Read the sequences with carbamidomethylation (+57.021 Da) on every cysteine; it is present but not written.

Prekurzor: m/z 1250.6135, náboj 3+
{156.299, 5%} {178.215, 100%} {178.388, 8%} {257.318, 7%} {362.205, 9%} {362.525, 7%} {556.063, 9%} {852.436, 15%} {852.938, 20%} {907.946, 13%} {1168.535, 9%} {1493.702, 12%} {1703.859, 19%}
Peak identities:
m/z 362.205: y4+
m/z 852.436: y15++
m/z 852.938: y15++ 13C
m/z 907.946: y16-NH3++
m/z 1493.702: y13+
m/z 1703.859: y15+
Suggested sequence: LLEETQLDMNEFDNLLQPIIDTCTK[GG]DAISAGK
Confidence in the match: toss-up

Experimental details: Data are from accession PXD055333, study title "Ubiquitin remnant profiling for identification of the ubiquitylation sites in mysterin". Source organism: Homo sapiens. Protease used: trypsin. Fragment spectra were generated by HCD and measured on Orbitrap Fusion Lumos.